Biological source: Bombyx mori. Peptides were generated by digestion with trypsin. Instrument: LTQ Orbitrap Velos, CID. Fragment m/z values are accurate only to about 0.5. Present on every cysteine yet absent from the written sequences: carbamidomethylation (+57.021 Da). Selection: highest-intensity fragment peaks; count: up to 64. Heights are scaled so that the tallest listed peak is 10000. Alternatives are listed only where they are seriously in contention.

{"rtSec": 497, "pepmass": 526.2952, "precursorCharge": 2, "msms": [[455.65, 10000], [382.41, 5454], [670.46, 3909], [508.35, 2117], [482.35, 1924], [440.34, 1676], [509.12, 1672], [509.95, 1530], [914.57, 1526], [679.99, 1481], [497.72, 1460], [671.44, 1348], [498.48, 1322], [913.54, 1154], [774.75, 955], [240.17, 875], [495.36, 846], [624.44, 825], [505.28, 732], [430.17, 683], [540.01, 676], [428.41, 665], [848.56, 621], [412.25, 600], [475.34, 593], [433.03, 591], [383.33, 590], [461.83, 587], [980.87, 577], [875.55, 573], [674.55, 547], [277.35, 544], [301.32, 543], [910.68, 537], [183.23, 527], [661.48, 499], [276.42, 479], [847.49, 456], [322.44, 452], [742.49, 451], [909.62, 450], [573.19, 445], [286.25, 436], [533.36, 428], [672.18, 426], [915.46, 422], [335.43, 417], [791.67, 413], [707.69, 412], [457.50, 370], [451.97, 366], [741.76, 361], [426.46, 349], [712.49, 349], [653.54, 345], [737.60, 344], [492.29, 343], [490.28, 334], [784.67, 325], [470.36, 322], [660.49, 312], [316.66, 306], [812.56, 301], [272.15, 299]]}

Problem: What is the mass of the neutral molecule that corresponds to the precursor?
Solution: 1050.576 Da, where the mass equals 2 times (m/z − 1.00728).

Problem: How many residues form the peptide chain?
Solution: 11 amino acid residues.

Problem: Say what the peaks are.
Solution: y6 (670.46) | y8 (812.56) | y9 (909.62) | y9^2 (455.65) | b3 (240.17) | b5 (382.41) | b5 isotope (383.33) | y6 isotope (671.44)

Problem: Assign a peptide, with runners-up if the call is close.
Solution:
- AAPAAPVEPTK, 98%